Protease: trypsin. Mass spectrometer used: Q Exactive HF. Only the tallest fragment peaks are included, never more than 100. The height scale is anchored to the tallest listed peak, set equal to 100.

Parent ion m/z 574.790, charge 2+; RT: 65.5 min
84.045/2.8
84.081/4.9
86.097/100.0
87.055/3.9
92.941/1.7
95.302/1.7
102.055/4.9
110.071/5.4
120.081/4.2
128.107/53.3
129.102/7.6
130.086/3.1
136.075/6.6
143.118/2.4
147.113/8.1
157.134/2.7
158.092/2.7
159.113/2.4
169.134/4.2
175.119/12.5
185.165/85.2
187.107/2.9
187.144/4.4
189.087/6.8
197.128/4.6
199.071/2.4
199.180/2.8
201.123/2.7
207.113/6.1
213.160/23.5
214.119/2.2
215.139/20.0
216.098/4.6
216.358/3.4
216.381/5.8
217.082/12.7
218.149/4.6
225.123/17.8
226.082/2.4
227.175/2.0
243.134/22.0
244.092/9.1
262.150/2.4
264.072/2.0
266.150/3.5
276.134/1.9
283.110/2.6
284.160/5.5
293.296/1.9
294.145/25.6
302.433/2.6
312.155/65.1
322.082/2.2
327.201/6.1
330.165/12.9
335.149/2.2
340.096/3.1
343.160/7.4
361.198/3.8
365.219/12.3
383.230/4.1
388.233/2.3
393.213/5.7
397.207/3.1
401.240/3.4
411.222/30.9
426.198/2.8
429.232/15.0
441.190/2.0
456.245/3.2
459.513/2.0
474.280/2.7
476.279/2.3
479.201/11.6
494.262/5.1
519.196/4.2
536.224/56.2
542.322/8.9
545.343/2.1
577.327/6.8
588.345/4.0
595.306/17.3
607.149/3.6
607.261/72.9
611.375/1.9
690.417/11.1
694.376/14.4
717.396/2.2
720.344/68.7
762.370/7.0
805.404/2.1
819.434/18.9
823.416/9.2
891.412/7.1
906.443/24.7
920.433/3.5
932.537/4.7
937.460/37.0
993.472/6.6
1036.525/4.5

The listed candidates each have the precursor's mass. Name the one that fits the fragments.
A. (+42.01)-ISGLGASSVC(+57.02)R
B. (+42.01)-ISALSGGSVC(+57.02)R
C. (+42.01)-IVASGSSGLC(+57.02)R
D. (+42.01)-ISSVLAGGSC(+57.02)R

Answer: D ((+42.01)-ISSVLAGGSC(+57.02)R).

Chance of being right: 0.90
Ion assignments: 86.097 (L/I immonium), 128.107 (a1), 158.092 (y1-NH3), 159.113 (internal SV-CO), 175.119 (y1), 185.165 (internal VL-CO), 187.107 (internal SV), 213.160 (internal VL), 215.139 (a2), 225.123 (b2-H2O), 243.134 (b2), 312.155 (b3-H2O), 330.165 (b3), 335.149 (y2), 401.240 (a4), 411.222 (b4-H2O), 429.232 (b4), 479.201 (y4), 519.196 (y5-NH3), 536.224 (y5), 542.322 (b5), 607.261 (y6), 720.344 (y7), 906.443 (y9), 993.472 (y10)